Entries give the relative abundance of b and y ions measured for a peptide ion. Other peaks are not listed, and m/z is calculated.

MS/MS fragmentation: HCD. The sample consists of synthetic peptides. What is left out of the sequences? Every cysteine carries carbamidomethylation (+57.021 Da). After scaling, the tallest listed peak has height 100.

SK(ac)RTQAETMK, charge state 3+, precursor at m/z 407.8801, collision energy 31
147.113[100] = y1,
207.627[22] = b3++,
258.145[23] = b2,
278.153[54] = y2,
322.180[8] = b5++,
357.698[15] = b6++,
379.201[57] = y3,
404.697[4] = y7++,
414.246[20] = b3,
482.748[91] = y8++,
508.244[33] = y4,
515.294[22] = b4,
567.800[53] = y9++,
579.281[68] = y5,
643.352[24] = b5,
714.389[15] = b6,
808.387[6] = y7,
843.432[20] = b7,
944.480[14] = b8

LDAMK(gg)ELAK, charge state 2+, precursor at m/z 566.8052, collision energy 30
147.113[50] = y1,
218.150[34] = y2,
229.118[78] = b2,
300.155[46] = b3,
331.234[15] = y3,
417.231[18] = y6++,
452.750[42] = y7++,
460.277[27] = y4,
510.263[25] = y8++,
702.414[70] = y5,
802.376[11] = b6,
833.455[60] = y6,
904.492[100] = y7,
915.460[6] = b7,
986.498[11] = b8,
1019.519[86] = y8

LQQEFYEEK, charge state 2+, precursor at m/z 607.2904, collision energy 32
147.113[19] = y1,
242.150[100] = b2,
276.155[45] = y2,
358.169[3] = y5++,
370.208[10] = b3,
405.198[32] = y3,
499.251[3] = b4,
550.748[2] = y8++,
568.261[48] = y4,
715.330[37] = y5,
844.372[30] = y6,
972.431[55] = y7,
1100.490[4] = y8

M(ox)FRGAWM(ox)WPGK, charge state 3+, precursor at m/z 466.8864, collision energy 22
147.113[6] = y1,
204.134[10] = y2,
244.137[6] = y4++,
290.139[7] = b5++,
295.111[1] = b2,
301.187[53] = y3,
317.655[11] = y5++,
383.179[21] = b6++,
410.694[22] = y6++,
446.213[100] = y7++,
451.212[2] = b3,
456.696[42] = b7++,
487.266[66] = y4,
508.234[2] = b4,
549.736[6] = b8++,
552.774[15] = y9++,
579.271[29] = b5,
626.308[26] = y10++,
634.302[44] = y5,
765.350[19] = b6,
820.381[11] = y6,
912.385[13] = b7,
1098.465[2] = b8